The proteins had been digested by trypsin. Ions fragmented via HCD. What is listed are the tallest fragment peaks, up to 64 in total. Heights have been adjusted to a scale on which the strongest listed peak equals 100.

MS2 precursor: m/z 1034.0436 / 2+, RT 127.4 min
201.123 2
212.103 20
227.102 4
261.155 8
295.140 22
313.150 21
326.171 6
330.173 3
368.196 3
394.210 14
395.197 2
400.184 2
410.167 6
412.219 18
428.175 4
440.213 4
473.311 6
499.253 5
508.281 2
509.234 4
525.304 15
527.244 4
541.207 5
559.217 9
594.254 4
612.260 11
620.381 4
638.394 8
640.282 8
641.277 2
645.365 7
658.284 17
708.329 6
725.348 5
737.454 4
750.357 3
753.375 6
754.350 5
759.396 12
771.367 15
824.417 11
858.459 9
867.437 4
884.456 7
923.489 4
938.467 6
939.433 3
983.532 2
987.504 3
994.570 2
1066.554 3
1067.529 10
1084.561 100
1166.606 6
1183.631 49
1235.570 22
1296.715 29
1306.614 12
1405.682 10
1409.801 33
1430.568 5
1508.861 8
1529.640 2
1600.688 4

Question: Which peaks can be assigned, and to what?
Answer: 201.12 -> internal TV, 212.10 -> internal PN, 227.10 -> internal PE, 261.16 -> y2, 295.14 -> internal PNT-H2O, 313.15 -> internal PNT, 326.17 -> internal VPE, 400.18 -> internal EVNG, 412.22 -> internal PNTV, 428.18 -> internal DPNT, 440.21 -> internal PEVN, 473.31 -> y4, 525.30 -> internal PNTVL, 541.21 -> b5-H2O, 559.22 -> b5, 612.26 -> internal PEVNGD, 640.28 -> b6-H2O, 645.37 -> y6, 658.28 -> b6, 754.35 -> b7-NH3, 759.40 -> y7, 771.37 -> b7, 858.46 -> y8, 867.44 -> b8-NH3, 884.46 -> b8, 983.53 -> b9, 987.50 -> y9, 1066.55 -> y10-H2O, 1067.53 -> y10-NH3, 1084.56 -> y10, 1166.61 -> y11-NH3, 1183.63 -> y11, 1296.72 -> y12, 1405.68 -> b13-NH3, 1409.80 -> y13, 1508.86 -> y14

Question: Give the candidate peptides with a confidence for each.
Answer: MDPNTVLIVPEVNGDLVNK, probability 99%

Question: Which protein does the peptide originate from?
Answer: Aspartate-semialdehyde dehydrogenase (asd, Q6MQI2, Bdellovibrio bacteriovorus), residues 93 to 111.

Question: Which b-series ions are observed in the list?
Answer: b5, b6, b7, b8 and b9.